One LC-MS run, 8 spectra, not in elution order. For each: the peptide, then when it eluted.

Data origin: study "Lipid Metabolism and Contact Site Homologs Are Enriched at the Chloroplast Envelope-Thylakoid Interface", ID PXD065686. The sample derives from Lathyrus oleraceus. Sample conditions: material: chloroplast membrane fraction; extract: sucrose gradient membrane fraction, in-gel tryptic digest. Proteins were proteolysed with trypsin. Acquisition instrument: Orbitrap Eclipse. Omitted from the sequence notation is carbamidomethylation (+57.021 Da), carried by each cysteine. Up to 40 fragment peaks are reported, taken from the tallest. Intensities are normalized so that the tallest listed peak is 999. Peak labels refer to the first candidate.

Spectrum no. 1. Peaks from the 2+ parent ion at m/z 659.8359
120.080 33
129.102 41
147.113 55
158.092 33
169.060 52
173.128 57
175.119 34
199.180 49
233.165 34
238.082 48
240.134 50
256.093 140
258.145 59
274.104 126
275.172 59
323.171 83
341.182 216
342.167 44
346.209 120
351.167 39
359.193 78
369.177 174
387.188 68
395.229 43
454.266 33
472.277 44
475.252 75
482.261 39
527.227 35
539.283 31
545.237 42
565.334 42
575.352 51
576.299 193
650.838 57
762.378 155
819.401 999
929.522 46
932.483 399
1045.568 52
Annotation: 147.113 (y1 +K); 275.172 (y2 +Q); 346.209 (y3 +A); 475.252 (y4 +E); 576.299 (y5 +T); 762.378 (y6 +W); 819.401 (y7 +G); 932.483 (y8 +L); 1045.568 (y9 +L); 274.104 (b3 +EGS); 387.188 (b4 +L); 129.102 (y1-H2O); 258.145 (y2-NH3); 169.060 (b2-H2O); 256.093 (b3-H2O); 369.177 (b4-H2O); 482.261 (b5-H2O); 539.283 (b6-H2O); 359.193 (a4)
Top hit: EGSLLGWTEAQK
Confidence: firm
Elution time: 66.1 minutes

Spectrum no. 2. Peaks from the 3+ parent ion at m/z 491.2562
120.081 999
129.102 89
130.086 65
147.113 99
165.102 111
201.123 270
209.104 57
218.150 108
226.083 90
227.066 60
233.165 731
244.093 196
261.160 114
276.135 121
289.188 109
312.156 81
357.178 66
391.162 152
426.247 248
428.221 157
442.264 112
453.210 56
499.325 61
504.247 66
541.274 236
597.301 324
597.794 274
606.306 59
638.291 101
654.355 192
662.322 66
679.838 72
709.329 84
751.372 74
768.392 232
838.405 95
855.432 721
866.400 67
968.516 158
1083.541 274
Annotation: 147.113 (y1 +K); 218.150 (y2 +A); 289.188 (y3 +A); 426.247 (y4 +H); 541.274 (y5 +D); 654.355 (y6 +L); 855.432 (y8 +SN); 428.221 (y8^2+); 968.516 (y9 +I); 1083.541 (y10 +D); 606.306 (y11^2+ +Q); 679.838 (y12^2+ +F); 261.160 (b2 +LF); 504.247 (b4 +QD); 129.102 (y1-H2O); 130.086 (y1-NH3); 201.123 (y2-NH3); 751.372 (y7-NH3); 838.405 (y8-NH3); 597.301 (y11-H2O^2+); 597.794 (y11-NH3^2+); 233.165 (a2); 209.104 (int(HA)); 244.093 (int(QD)); 276.135 (int(FQ)); 357.178 (int(QDI)); 391.162 (int(FQD)); 120.081 (immonium F)
Top hit: LFQDISNLDHAAK
Confidence: firm
Elution time: 57.4 minutes

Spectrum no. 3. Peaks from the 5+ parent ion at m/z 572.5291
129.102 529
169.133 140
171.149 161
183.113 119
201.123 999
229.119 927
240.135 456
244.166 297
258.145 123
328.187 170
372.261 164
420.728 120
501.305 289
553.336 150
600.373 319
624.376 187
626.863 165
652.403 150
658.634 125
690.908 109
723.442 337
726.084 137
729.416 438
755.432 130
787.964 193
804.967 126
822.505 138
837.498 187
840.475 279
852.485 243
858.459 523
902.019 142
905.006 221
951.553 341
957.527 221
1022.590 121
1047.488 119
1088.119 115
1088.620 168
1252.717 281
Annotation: 244.166 (y2 +PK); 372.261 (y3 +K); 501.305 (y4 +E); 600.373 (y5 +V); 729.416 (y6 +E); 858.459 (y7 +E); 957.527 (y8 +V); 1252.717 (y11 +PVV); 626.863 (y11^2+); 690.908 (y12^2+ +K); 755.432 (y13^2+ +E); 804.967 (y14^2+ +V); 905.006 (y16^2+ +EA); 1088.119 (y20^2+); 229.119 (b2 +VE); 328.187 (b3 +V); 951.553 (b9); 852.485 (b16^2+); 902.019 (b17^2+ +V); 129.102 (y1-H2O); 420.728 (y7-H2O^2+); 201.123 (a2); 240.135 (int(EK-H2O)); 258.145 (int(EK)); 1088.620 (y20^2+ M+1)
Top hit: VEVVEKPVAVEAVEKPVVVEEVEKPK
Confidence: firm
Elution time: 66.2 minutes

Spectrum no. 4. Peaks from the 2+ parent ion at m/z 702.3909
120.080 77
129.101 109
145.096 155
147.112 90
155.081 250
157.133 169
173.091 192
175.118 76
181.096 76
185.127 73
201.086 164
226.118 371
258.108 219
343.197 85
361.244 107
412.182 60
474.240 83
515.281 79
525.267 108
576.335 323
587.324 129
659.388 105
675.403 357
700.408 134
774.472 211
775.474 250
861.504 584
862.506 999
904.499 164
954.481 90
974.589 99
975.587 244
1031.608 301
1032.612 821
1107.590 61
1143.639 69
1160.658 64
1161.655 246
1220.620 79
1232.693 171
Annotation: 147.112 (y1 +K); 361.244 (y3 +TL); 576.335 (y5 +SQ); 675.403 (y6 +V); 774.472 (y7 +V); 861.504 (y8 +S); 974.589 (y9 +L); 1031.608 (y10 +G); 1160.658 (y11 +E); 173.091 (b2 +AT); 129.101 (y1-H2O); 155.081 (b2-H2O); 226.118 (b3-H2O); 412.182 (b5-H2O); 525.267 (b6-H2O); 145.096 (a2); 201.086 (int(AE)); 258.108 (int(AEG)); 343.197 (int(QTL))
Top hit: ATAEGLSVVSQTLK
Confidence: firm
Probably co-isolated: ALSNDGFLLNNAR/2 at m/z 702.87, with 175.118 (y1); 185.127 (b2); 474.240 (y4); 587.324 (y5); 700.408 (y6); 904.499 (y8)
Elution time: 64.0 minutes

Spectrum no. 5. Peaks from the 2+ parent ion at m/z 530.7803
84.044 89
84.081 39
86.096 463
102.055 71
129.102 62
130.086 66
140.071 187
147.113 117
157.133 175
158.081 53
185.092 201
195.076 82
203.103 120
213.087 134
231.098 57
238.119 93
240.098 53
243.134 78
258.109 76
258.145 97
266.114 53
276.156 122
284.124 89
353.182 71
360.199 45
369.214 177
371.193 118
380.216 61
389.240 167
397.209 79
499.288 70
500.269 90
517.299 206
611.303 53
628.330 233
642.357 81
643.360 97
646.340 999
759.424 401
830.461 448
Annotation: 147.113 (y1 +K); 276.156 (y2 +E); 389.240 (y3 +L); 517.299 (y4 +Q); 646.340 (y5 +E); 759.424 (y6 +I); 380.216 (y6^2+); 830.461 (y7 +A); 231.098 (b2 +ET); 129.102 (y1-H2O); 130.086 (y1-NH3); 258.145 (y2-H2O); 499.288 (y4-H2O); 500.269 (y4-NH3); 628.330 (y5-H2O); 213.087 (b2-H2O); 284.124 (b3-H2O); 397.209 (b4-H2O); 102.055 (a1); 203.103 (a2); 240.098 (int(EQ-H2O)); 243.134 (int(IE)); 258.109 (int(EQ)); 353.182 (int(IEQ-H2O)); 371.193 (int(IEQ)); 84.044 (immonium E-H2O); 84.081 (immonium K-NH3); 86.096 (immonium L/I)
Top hit: ETAIEQLEK
Confidence: firm
Elution time: 38.0 minutes

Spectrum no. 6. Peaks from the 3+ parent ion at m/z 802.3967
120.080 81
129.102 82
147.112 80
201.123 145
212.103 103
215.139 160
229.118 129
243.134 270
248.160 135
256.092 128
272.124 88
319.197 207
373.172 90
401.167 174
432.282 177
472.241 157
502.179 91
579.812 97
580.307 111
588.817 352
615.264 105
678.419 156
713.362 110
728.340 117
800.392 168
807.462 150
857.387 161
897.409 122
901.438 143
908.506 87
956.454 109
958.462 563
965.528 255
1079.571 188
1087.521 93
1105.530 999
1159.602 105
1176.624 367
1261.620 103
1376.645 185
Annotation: 147.112 (y1 +K); 248.160 (y2 +T); 319.197 (y3 +A); 432.282 (y4 +I); 678.419 (y6 +FV); 807.462 (y7 +E); 908.506 (y8 +T); 965.528 (y9 +G); 1079.571 (y10 +N); 1176.624 (y11 +P); 588.817 (y11^2+); 243.134 (b2 +LE); 728.340 (b6); 857.387 (b7 +E); 956.454 (b8 +V); 129.102 (y1-H2O); 1159.602 (y11-NH3); 579.812 (y11-H2O^2+); 580.307 (y11-NH3^2+); 215.139 (a2); 212.103 (int(PN)); 373.172 (int(VGTD)); 502.179 (int(DQEE)); 120.080 (immonium F)
Top hit: LEIDQEEVGTDPNGTEFVIATK
Confidence: firm
Probably co-isolated: VEDGVFGTSGGFGFTK/2 at m/z 802.88, with 229.118 (b2); 401.167 (b4); 713.362 (y7); 800.392 (y8); 901.438 (y9); 958.462 (y10); 1105.530 (y11); 1261.620 (y13); 1376.645 (y14)
Elution time: 82.2 minutes

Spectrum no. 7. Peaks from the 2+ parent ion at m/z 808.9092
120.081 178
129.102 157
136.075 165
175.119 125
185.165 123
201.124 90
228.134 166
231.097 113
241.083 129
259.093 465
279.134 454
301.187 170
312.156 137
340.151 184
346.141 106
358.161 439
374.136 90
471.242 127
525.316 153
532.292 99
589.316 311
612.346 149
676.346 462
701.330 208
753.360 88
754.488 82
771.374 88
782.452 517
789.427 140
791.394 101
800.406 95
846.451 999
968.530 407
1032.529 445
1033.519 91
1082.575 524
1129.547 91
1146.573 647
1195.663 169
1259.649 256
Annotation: 175.119 (y1 +R); 532.292 (y4 +PM(+15.99)L); 589.316 (y5 +G); 676.346 (y6 +S); 789.427 (y7 +L); 846.451 (y8 +G); 1032.529 (y9 +W); 1146.573 (y10 +N); 1259.649 (y11 +I); 259.093 (b2 +EE); 358.161 (b3 +V); 471.242 (b4 +I); 771.374 (b6 +NW); 525.316 (y5-CH4SO); 612.346 (y6-CH4SO); 782.452 (y8-CH4SO); 968.530 (y9-CH4SO); 1082.575 (y10-CH4SO); 1129.547 (y10-NH3); 1195.663 (y11-CH4SO); 241.083 (b2-H2O); 340.151 (b3-H2O); 753.360 (b6-H2O); 231.097 (a2); 800.406 (precursor-NH3^2+); 201.124 (int(LS)); 228.134 (int(IN))
Top hit: EEVINWGLSGPM(+15.99)LR
Confidence: firm
Elution time: 83.8 minutes

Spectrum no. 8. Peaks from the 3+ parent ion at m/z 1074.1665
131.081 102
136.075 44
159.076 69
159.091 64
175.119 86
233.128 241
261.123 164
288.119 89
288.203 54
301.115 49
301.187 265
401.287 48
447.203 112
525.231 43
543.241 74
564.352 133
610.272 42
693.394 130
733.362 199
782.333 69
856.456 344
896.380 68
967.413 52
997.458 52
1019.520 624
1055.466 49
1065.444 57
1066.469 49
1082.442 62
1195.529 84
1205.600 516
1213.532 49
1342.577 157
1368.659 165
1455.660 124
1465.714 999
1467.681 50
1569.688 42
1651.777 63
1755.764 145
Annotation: 175.119 (y1 +R); 288.203 (y2 +I); 401.287 (y3 +L); 564.352 (y4 +Y); 693.394 (y5 +E); 856.456 (y6 +Y); 1019.520 (y7 +Y); 1205.600 (y8 +W); 1368.659 (y9 +Y); 1465.714 (y10 +P); 733.362 (y10^2+); 1651.777 (y12 +GE); 159.076 (b2 +SA); 288.119 (b3 +E); 997.458 (b10); 1213.532 (b12 +TD); 1342.577 (b13 +E); 1455.660 (b14 +I); 1755.764 (b17 +NGE); 543.241 (b6-H2O); 1195.529 (b12-H2O); 131.081 (a2); 233.128 (int(PY-CO)); 261.123 (int(PY)); 301.115 (int(NGE)); 447.203 (int(PYW)); 136.075 (immonium Y); 159.091 (immonium W)
Top hit: SAESSVLDAHTDEINGEPYWYYEYLIR
Confidence: firm
Elution time: 100.5 minutes